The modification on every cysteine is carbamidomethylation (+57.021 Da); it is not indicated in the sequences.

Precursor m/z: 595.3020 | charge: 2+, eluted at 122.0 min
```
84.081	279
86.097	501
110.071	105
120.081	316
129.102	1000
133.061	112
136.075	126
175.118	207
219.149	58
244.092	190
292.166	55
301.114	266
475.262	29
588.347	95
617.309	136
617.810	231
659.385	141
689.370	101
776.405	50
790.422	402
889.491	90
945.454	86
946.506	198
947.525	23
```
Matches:
#1 DQGVMALAASAR, 99%
Mods: none; Precursor mass error: -2.2 ppm; Explained intensity: 44%; Bonds covered: 7 of 11; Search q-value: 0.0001; Source protein: Acyl-CoA dehydrogenase (PP_0925, Q88PC5); Residues whose order the peaks leave open: D1-Q2, A8-A11
Peak identities: 86.097 -> Imm-L/I | 175.118 -> y1 | 244.092 -> b2 | 301.114 -> b3 | 475.262 -> y5 | 588.347 -> y6 | 659.385 -> y7 | 790.422 -> y8 | 889.491 -> y9 | 946.506 -> y10

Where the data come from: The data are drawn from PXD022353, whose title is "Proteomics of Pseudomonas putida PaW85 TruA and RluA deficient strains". The sample analysed here came from Pseudomonas putida KT2440. Experimental condition: strain: PaW85 (KT2440 isogenic); material: whole cells; genotype: rluA deletion; medium: M9 glucose + casamino acids; time: mid-log phase. Proteins were digested with trypsin. Note that the instrument was LTQ Orbitrap XL.